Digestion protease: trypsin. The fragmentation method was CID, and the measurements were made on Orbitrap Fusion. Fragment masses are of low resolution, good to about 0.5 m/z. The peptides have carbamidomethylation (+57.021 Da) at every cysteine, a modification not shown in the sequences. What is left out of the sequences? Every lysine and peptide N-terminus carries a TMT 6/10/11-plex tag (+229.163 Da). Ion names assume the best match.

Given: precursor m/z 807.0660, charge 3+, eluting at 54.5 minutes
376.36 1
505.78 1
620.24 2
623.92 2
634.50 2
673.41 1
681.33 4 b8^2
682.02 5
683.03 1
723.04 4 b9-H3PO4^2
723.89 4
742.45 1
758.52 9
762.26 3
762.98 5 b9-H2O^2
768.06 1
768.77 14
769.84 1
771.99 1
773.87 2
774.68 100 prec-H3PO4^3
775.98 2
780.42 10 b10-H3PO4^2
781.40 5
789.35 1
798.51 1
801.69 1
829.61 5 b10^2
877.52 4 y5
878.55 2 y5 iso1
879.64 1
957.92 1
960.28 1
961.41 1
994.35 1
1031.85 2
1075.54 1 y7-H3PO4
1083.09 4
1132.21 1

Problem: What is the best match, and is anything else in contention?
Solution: ETNVSKEDT(+79.97)DQEEK
Assignment confidence: 0.95

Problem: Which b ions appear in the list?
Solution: b8 and b10.

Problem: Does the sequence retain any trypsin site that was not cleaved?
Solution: Missed sites: 1, after K6.

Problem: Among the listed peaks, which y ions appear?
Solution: y5.